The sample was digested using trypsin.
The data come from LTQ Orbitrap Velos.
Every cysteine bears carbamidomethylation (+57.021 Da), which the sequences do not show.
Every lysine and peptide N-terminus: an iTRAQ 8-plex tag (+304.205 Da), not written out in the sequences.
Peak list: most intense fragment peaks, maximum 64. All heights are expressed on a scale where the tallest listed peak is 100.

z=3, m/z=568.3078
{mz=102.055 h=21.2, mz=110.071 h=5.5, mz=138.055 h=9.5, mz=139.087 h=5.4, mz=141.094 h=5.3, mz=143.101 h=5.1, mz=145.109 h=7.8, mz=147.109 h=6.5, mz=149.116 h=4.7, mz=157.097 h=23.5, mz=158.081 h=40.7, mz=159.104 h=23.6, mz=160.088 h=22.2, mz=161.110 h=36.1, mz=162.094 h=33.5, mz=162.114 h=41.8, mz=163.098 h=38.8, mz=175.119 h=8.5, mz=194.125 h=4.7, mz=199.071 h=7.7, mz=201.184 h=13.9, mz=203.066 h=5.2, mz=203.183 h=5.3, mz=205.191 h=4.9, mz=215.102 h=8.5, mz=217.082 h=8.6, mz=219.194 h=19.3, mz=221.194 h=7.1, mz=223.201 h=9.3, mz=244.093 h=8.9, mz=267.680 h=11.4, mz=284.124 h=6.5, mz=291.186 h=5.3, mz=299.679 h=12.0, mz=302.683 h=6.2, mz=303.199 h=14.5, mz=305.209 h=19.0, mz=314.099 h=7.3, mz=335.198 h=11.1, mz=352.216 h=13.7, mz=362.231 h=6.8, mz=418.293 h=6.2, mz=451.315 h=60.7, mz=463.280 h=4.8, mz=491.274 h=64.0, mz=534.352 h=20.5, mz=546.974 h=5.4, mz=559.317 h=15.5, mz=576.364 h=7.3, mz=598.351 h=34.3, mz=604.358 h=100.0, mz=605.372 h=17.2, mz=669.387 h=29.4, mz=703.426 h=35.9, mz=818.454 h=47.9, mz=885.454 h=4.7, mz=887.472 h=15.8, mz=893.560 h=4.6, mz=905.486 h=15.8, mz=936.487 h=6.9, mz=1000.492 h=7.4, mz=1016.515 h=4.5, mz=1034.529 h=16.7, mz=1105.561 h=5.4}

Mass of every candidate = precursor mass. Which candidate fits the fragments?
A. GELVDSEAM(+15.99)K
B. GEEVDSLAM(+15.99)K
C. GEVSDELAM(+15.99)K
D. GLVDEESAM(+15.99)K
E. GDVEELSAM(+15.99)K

Choice A (GELVDSEAM(+15.99)K). Matched b and y fragment ions: 15 for A, 9 for B, 9 for C, 10 for D and 8 for E.

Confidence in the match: 99%
Marked peaks:
* 604.358 = b3
* 491.274 = b2
* 451.315 = y1
* 818.454 = b5
* 703.426 = b4
* 598.351 = y2
* 669.387 = y3
* 102.055 = E immonium
* 534.352 = y2-CH4SO
* 305.209 = whole tag
* 1034.529 = b7
* 905.486 = b6
* 887.472 = b6-H2O
* 303.199 = y3-CH4SO 2+
* 299.679 = y2 2+
* 267.680 = y2-CH4SO 2+
* 335.198 = y3 2+
* 217.082 = internal SE
* 215.102 = internal VD
* 199.071 = internal SE-H2O
* 1000.492 = y6
* 576.364 = a3
* 936.487 = y6-CH4SO
* 362.231 = b1
* 546.974 = p-CH4SO 3+
* 1105.561 = b8
* 203.066 = internal DS
* 463.280 = a2
* 885.454 = y5
* 1016.515 = b7-H2O